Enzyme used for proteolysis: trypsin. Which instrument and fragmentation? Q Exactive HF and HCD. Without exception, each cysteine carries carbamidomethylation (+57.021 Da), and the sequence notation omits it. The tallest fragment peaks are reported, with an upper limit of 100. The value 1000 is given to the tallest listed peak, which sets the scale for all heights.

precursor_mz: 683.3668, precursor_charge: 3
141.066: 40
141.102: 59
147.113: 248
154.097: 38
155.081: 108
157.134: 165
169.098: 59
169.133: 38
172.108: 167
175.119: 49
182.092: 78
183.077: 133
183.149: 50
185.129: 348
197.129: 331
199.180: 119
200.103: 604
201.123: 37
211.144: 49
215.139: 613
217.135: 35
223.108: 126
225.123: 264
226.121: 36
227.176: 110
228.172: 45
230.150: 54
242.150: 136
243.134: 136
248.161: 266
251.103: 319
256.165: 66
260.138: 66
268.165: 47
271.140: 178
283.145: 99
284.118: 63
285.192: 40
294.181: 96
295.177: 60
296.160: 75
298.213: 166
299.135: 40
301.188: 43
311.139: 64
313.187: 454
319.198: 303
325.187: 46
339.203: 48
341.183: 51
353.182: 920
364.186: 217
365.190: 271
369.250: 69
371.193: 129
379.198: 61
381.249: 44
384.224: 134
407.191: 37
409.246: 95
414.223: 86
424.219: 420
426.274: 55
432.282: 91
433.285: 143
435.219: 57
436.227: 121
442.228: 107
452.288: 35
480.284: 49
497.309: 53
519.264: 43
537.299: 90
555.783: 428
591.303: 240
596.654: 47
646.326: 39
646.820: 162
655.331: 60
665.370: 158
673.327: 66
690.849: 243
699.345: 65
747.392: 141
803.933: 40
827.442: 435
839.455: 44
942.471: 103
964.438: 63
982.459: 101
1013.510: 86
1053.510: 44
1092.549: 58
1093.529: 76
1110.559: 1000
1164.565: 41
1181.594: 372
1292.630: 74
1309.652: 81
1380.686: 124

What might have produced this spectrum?
* ELQALLAQAPADTREFFK (almost certain, 99%)

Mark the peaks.
141.10  int(AP-CO)
147.11  y1
157.13  int(AL-CO)
169.10  int(AP)
172.11  int(QA-CO)
185.13  int(AL)
199.18  int(LL-CO)
200.10  int(QA)
215.14  a2
225.12  b2-H2O
227.18  int(LL)
242.15  int(LQ)
243.13  b2
271.14  int(AQA)
294.18  y2
298.21  int(ALL)
313.19  int(LQA)
353.18  b3-H2O
369.25  int(ALLA)
371.19  b3
384.22  int(LAQA)
414.22  y6++
424.22  b4-H2O
426.27  int(LQAL)
442.23  b4
537.30  b5-H2O
555.78  y9++
591.30  y10++
646.33  y11-H2O++
646.82  y11-NH3++
655.33  y11++
690.85  y12++
747.39  y13++
803.93  y14++
827.44  y6
839.46  y15++
942.47  y7
1013.51  y8
1092.55  y9-H2O
1093.53  y9-NH3
1110.56  y9
1164.57  y10-NH3
1181.59  y10
1292.63  y11-NH3
1309.65  y11
1380.69  y12

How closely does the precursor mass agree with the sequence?
Theory gives m/z 683.3652; the error is then +2.3 ppm.